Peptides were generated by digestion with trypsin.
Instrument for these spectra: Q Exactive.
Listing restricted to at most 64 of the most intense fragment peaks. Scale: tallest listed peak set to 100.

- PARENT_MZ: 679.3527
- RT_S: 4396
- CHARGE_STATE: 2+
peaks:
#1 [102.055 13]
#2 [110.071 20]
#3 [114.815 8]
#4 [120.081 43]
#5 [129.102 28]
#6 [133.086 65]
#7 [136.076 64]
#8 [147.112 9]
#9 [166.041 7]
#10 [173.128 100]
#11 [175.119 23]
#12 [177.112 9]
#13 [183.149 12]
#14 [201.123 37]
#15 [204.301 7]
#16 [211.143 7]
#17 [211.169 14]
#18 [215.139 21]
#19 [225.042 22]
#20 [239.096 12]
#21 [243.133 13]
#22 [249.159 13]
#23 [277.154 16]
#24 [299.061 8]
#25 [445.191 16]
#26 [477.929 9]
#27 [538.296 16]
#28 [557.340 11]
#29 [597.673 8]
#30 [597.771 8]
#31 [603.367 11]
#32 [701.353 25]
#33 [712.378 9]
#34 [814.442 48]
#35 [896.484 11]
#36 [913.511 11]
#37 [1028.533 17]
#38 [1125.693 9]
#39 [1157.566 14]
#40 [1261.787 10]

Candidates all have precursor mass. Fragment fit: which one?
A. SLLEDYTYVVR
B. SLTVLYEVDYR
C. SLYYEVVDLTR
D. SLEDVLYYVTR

SLEDVLYYVTR, choice D. Number of matched b and y ions: 3 for A, 3 for B, 3 for C and 9 for D.

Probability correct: 99%
Peak identities: 173.128 -> a(2) | 136.076 -> Imm-Y | 814.442 -> y(6) | 201.123 -> b(2) | 701.353 -> y(5) | 175.119 -> y(1) | 215.139 -> int. LE-CO | 1028.533 -> y(8) | 538.296 -> y(4) | 445.191 -> b(4) | 277.154 -> int. LY | 1157.566 -> y(9) | 249.159 -> int. LY-CO | 102.055 -> Imm-E | 243.133 -> int. LE | 896.484 -> y(7)-NH3 | 913.511 -> y(7)